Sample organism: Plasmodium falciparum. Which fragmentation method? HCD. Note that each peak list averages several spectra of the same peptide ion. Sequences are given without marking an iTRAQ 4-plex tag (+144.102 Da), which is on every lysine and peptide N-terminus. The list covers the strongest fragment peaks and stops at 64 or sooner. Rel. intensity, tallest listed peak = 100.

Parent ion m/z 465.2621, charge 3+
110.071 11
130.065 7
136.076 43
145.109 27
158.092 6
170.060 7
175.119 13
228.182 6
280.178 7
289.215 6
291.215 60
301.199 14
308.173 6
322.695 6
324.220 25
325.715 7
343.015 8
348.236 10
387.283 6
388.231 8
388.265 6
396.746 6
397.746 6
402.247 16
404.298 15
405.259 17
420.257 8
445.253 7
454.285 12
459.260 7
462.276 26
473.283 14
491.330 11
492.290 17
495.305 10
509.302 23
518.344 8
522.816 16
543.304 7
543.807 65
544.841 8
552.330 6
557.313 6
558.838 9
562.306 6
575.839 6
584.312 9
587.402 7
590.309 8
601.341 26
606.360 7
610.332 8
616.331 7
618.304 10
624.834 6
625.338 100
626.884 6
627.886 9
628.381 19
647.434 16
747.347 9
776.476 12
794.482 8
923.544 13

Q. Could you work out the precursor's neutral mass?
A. 1392.764 Da; that is (m/z − 1.00728) times 3.

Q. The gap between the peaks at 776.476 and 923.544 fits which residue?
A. A difference of 147.068 is observed; it matches phenylalanine (F), residue mass 147.068.

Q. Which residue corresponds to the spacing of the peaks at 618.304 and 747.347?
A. gap=129.043; residue=glutamate (E); residue mass=129.043

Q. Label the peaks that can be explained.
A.
543.807,y7++
136.076,immonium Y
145.109,cleaved tag
462.276,y6++
324.220,y4++
647.434,y4
175.119,y1
923.544,y6
776.476,y5
618.304,b3
747.347,b4
590.309,a3
610.332,b7++
459.260,prec-H2O+++
280.178,a1
158.092,y1-NH3
308.173,b1

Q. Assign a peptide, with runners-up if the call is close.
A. YYFESLKR
Conf.: confident

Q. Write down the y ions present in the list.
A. y1, y4, y5, y6 and y7.

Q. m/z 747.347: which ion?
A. You are looking at b4 at m/z 747.347, which corresponds to the first 4 residues (YYFE), charge 1+.

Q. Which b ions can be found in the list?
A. b1, b3, b4 and b7.